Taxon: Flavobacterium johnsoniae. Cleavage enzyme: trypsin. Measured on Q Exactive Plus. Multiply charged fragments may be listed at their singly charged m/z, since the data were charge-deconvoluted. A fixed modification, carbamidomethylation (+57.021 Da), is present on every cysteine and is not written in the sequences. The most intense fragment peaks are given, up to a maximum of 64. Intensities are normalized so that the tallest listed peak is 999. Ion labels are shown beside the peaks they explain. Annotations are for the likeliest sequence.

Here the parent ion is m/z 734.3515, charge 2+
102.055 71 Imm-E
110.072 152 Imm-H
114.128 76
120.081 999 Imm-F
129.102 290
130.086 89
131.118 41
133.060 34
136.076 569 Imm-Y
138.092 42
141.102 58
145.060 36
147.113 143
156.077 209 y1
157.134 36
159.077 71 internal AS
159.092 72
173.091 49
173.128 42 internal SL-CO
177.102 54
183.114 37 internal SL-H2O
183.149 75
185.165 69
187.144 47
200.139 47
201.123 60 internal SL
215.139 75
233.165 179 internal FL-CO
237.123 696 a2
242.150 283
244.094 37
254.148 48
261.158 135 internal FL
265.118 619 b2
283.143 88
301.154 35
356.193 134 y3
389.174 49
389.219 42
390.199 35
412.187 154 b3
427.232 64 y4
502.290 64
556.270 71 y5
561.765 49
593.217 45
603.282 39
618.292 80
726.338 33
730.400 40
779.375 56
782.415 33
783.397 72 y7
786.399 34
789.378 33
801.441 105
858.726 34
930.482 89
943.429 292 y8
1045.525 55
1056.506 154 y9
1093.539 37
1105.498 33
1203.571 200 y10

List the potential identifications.
TYFLCNLEASLH
Match confidence: confident, 99%